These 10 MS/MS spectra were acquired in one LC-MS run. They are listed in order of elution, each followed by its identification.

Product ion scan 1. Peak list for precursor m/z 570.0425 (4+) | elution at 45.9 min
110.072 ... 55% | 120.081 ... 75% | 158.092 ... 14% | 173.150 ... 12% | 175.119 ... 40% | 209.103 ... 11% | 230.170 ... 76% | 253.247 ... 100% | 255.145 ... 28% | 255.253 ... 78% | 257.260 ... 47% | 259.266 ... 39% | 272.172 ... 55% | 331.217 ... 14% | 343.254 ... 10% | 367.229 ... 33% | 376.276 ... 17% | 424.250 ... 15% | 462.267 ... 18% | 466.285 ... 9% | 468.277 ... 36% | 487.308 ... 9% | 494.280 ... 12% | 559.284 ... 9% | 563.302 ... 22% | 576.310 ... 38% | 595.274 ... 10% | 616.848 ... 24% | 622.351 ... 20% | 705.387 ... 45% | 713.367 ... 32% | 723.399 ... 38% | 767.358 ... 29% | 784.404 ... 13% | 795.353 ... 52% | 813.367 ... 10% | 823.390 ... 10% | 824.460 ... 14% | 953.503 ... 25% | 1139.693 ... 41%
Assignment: (+229.16)-HTPGTFTNQLQTSFSEPR
P(correct): 0.90
Modified residues: a TMT 6/10/11-plex tag on the N-terminus; Precursor error: +0.9 ppm; Bonds covered: 7 of 17; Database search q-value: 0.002
What each peak is:
110.072	imm. H
120.081	imm. F
158.092	y1-17
175.119	y1
230.170	whole tag
255.145	y2-17
272.172	y2
367.229	b1
468.277	b2
622.351	b4
705.387	b5-18
723.399	b5
823.390	y7
953.503	b7-18

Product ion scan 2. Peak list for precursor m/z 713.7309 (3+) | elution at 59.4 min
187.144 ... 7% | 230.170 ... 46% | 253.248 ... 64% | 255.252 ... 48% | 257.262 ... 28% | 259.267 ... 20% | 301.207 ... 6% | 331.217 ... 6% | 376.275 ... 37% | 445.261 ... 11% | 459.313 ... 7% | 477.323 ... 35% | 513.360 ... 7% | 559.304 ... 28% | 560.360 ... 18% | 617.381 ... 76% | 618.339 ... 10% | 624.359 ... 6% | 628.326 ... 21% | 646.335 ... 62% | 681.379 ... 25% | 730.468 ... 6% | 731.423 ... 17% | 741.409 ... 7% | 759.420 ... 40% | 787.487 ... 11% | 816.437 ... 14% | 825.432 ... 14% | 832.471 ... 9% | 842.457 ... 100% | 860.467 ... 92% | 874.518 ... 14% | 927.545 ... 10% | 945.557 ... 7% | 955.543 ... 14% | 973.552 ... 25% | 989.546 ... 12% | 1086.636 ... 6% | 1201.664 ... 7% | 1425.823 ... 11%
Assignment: (+229.16)-TNNSLTIIDSGIGM(+15.99)TK(+229.16)
P(correct): 0.99
Modified residues: a TMT 6/10/11-plex tag on the N-terminus, oxidation on M14 and a TMT 6/10/11-plex tag on K16; Precursor error: +2.3 ppm; Bonds covered: 13 of 15; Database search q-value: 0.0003
What each peak is:
230.170	whole tag
331.217	b1
376.275	y1
445.261	b2
459.313	y2-18
477.323	y2
559.304	b3
560.360	y3-64
617.381	y4-64
618.339	a4
624.359	y3
628.326	b4-18
646.335	b4
681.379	y4
730.468	y5-64
731.423	a5
741.409	b5-18
759.420	b5
787.487	y6-64
832.471	a6
842.457	b6-18
860.467	b6
874.518	y7-64
945.557	a7
955.543	b7-18
973.552	b7
989.546	y8-64
1086.636	b8
1201.664	b9

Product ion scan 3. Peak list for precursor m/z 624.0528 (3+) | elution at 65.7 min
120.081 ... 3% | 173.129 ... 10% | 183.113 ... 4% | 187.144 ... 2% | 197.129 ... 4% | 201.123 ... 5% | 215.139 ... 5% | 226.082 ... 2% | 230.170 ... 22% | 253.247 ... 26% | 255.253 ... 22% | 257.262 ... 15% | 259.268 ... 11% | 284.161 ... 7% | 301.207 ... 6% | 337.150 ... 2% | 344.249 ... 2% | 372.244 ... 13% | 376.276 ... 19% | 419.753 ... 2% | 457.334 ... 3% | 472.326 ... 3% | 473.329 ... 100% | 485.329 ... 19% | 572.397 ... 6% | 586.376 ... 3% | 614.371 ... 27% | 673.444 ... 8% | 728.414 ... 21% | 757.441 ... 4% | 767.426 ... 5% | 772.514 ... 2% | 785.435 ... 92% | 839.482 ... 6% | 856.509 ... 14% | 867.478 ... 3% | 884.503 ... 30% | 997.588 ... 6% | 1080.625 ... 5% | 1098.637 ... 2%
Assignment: (+229.16)-AALENGVLTVTVPK(+229.16)
P(correct): 0.99
Modified residues: a TMT 6/10/11-plex tag on the N-terminus and a TMT 6/10/11-plex tag on K14; Precursor error: +1.3 ppm; Bonds covered: 13 of 13; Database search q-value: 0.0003
What each peak is:
173.129	TV-28 internal
183.113	TV-18 internal
187.144	LT-28 internal
197.129	VP internal
201.123	TV internal
215.139	LT internal
230.170	whole tag
301.207	b1
344.249	a2
372.244	b2
376.276	y1
457.334	a3
473.329	y2
485.329	b3
572.397	y3
586.376	a4
614.371	b4
673.444	y4
728.414	b5
757.441	a6
767.426	b6-18
772.514	y5
785.435	b6
856.509	a7
867.478	b7-17
884.503	b7
997.588	b8
1080.625	b9-18
1098.637	b9

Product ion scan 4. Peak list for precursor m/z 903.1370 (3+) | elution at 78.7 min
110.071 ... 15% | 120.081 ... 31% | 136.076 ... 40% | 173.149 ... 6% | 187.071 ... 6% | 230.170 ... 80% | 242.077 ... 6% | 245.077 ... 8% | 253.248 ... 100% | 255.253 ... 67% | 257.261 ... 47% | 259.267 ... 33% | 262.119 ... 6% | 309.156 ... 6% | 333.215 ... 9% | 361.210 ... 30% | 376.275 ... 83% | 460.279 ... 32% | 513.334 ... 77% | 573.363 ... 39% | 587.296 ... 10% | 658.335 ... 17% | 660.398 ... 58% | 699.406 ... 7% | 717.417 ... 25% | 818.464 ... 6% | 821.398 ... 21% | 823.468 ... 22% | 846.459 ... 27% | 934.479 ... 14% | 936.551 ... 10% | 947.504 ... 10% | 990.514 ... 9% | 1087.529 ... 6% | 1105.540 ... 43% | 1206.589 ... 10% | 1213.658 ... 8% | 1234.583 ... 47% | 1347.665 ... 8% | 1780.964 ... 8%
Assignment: (+229.16)-MVLSGEGSDEIFGGYLYFHK(+229.16)
P(correct): 0.99
Modified residues: a TMT 6/10/11-plex tag on the N-terminus and a TMT 6/10/11-plex tag on K20; Precursor error: +4.5 ppm; Bonds covered: 15 of 19; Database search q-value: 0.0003
What each peak is:
110.071	imm. H
120.081	imm. F
136.076	imm. Y
187.071	GE internal
230.170	whole tag
245.077	DE internal
262.119	FGG internal
333.215	a1
361.210	b1
376.275	y1
460.279	b2
513.334	y2
573.363	b3
660.398	b4
699.406	b5-18
717.417	b5
818.464	a6
823.468	y4
846.459	b6
936.551	y5
990.514	b8
1087.529	b9-18
1105.540	b9
1206.589	a10
1213.658	y8
1234.583	b10
1347.665	b11

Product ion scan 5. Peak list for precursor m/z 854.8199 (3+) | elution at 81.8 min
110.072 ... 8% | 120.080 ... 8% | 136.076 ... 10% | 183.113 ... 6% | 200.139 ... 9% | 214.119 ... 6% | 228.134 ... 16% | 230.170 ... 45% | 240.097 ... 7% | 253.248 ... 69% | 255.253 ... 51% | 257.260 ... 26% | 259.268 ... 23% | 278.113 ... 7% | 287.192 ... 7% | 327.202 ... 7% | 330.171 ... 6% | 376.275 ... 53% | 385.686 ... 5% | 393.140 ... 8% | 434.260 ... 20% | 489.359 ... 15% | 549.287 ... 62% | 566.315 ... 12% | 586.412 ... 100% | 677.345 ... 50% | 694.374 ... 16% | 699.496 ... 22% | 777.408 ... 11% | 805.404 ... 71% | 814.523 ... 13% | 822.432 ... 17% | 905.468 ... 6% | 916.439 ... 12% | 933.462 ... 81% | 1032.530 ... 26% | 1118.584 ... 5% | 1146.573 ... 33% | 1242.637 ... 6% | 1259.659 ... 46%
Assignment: (+229.16)-GFDQQQVNLVINYDLPLK(+229.16)
P(correct): 0.99
Modified residues: a TMT 6/10/11-plex tag on the N-terminus and a TMT 6/10/11-plex tag on K18; Precursor error: +4.7 ppm; Bonds covered: 14 of 17; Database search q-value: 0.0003
What each peak is:
120.080	imm. F
136.076	imm. Y
200.139	QV-28 internal
214.119	VN internal
228.134	QV internal
230.170	whole tag
278.113	NY internal
287.192	b1
327.202	VNL internal
376.275	y1
393.140	NYD internal
434.260	b2
489.359	y2
549.287	b3
586.412	y3
677.345	b4
699.496	y4
777.408	a5
805.404	b5
814.523	y5
905.468	a6
916.439	b6-17
933.462	b6
1032.530	b7
1118.584	a8
1146.573	b8
1242.637	b9-17
1259.659	b9

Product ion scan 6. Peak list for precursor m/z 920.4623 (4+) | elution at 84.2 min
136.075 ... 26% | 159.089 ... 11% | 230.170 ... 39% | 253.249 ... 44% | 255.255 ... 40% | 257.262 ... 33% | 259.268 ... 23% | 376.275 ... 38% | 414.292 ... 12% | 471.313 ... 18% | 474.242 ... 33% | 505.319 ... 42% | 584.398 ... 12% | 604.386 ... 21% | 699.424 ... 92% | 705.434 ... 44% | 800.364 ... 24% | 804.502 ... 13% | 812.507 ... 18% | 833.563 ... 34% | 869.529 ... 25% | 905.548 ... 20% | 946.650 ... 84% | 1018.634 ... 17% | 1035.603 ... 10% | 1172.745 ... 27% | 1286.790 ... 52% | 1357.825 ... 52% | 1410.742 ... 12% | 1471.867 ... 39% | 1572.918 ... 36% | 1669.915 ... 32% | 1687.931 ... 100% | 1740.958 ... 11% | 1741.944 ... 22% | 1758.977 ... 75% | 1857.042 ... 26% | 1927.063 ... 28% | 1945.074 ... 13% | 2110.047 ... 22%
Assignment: [+229.1629]-AIGIDLGTTYSC[+45.9877]VGVWQNDRVEIIPNDQGNR
P(correct): 0.90
What each peak is:
136.075	imm. Y
159.089	imm. W
230.170	whole tag
414.292	b2
471.313	b3
474.242	y4
584.398	b4
699.424	b5
800.364	y7
812.507	b6
869.529	b7
1410.742	y12
2110.047	y18

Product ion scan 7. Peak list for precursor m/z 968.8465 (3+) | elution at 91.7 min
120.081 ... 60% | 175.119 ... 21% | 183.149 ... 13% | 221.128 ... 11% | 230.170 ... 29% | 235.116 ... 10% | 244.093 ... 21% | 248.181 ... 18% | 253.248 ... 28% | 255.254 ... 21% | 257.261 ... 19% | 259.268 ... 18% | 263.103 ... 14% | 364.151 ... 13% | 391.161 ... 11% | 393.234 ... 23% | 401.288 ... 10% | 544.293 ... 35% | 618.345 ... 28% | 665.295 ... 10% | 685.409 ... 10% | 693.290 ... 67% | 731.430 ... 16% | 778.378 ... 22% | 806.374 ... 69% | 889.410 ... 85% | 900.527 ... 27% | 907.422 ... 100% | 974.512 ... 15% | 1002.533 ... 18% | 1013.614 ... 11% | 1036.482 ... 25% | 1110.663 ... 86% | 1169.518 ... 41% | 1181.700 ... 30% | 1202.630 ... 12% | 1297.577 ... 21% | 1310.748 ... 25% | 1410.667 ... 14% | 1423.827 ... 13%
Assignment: [+229.1629]-AGGEC[+45.9877]LTFDQLAIEAPLGQNTVLLR
P(correct): 0.90
What each peak is:
120.081	imm. F
175.119	y1
230.170	whole tag
244.093	DQ internal
263.103	FD internal
364.151	TFD internal
391.161	FDQ internal
401.288	y3
544.293	b4
665.295	a5
693.290	b5
778.378	a6
806.374	b6
889.410	b7-18
900.527	y8
907.422	b7
1013.614	y9
1036.482	b8-18
1110.663	y10
1169.518	b9
1181.700	y11
1297.577	b10
1310.748	y12
1410.667	b11
1423.827	y13

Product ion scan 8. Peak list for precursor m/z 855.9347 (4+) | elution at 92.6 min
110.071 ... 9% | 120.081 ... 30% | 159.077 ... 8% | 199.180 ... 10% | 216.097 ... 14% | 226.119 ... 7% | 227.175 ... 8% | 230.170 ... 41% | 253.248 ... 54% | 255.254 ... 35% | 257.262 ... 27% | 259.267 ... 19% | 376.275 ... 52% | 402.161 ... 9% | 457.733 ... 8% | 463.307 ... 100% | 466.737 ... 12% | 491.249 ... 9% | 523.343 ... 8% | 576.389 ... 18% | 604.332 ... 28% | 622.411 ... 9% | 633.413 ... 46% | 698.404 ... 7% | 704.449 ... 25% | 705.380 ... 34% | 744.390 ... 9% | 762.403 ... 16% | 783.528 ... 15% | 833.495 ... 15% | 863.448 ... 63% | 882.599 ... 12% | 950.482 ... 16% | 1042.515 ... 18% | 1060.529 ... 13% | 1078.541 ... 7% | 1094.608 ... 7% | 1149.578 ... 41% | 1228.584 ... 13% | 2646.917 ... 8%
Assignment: [+229.1629]-NM[+15.9949]ITGTSQADC[+45.9877]AVLIIDSTTGGFEAGISK[+229.1629]
P(correct): 0.90
What each peak is:
120.081	imm. F
159.077	TG internal
199.180	LI-28 internal
216.097	SQ internal
227.175	LI internal
230.170	whole tag
376.275	y1
402.161	SQAD internal
463.307	y2
491.249	b2
576.389	y3
604.332	b3
633.413	y4
698.404	b5-64
704.449	y5
705.380	b4
744.390	b5-18
762.403	b5
833.495	y6
863.448	b6
950.482	b7
1060.529	b8-18
1078.541	b8
1094.608	y9
1149.578	b9

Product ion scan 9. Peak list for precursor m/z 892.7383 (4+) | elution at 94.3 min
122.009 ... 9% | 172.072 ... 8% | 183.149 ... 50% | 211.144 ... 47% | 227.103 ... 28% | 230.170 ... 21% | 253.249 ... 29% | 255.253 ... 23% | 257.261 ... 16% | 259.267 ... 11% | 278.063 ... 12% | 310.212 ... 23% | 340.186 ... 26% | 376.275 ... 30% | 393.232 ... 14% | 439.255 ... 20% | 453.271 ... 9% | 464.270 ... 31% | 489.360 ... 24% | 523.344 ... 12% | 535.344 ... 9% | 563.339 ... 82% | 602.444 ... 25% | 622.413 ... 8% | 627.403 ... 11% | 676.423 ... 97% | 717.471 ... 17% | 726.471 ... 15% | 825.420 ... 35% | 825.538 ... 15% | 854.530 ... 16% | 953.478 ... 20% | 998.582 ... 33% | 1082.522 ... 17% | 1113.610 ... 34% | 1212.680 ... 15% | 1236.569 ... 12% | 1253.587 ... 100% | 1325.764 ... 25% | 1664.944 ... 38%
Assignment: [+229.1629]-YAVIC[+45.9877]QENGLVPIVEPEILVDGSHDILK[+229.1629]
P(correct): 0.90
What each peak is:
172.072	NG internal
183.149	PI-28 internal
211.144	PI internal
227.103	EP internal
230.170	whole tag
278.063	C[+45.9877]Q internal
310.212	LVP internal
340.186	PEI internal
376.275	y1
393.232	b1
439.255	PIVE internal
453.271	PEIL internal
464.270	b2
489.360	y2
535.344	a3
563.339	b3
602.444	y3
676.423	b4
717.471	y4
825.420	b5
854.530	y5
953.478	b6
998.582	y7
1082.522	b7
1113.610	y8
1212.680	y9
1236.569	b9-17
1253.587	b9
1325.764	y10
1664.944	y13

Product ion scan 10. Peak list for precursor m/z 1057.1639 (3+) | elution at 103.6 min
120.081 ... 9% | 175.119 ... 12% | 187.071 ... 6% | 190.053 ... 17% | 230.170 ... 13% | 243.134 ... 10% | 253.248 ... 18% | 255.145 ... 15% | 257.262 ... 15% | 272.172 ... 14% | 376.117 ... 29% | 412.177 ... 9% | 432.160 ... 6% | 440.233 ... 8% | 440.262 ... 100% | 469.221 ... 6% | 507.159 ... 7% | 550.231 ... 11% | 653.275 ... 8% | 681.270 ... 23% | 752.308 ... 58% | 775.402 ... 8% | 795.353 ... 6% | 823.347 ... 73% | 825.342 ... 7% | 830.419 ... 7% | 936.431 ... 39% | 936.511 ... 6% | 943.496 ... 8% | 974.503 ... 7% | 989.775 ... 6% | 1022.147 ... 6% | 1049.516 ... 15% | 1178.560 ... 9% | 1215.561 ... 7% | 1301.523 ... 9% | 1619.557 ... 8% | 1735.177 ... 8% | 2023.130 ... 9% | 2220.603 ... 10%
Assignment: [+229.1629]-C[+45.9877]GNMAAILEIGENMDQNFLQFDPAPR
P(correct): 0.90
What each peak is:
120.081	imm. F
175.119	y1
187.071	GE internal
230.170	whole tag
243.134	LE internal
255.145	y2-17
272.172	y2
440.262	y4
550.231	b3
653.275	a4
681.270	b4
752.308	b5
795.353	a6
823.347	b6
830.419	y7
936.431	b7
943.496	y8
1049.516	b8
1178.560	b9

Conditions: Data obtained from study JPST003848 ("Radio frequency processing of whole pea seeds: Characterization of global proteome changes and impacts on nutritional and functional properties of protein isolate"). Material from Lathyrus oleraceus subsp. oleraceus was analysed. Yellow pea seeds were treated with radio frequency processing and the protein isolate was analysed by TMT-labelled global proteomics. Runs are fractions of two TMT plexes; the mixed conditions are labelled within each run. Experimental condition: material: seed protein isolate. Proteins were proteolysed with trypsin. The measurements were made on Q Exactive.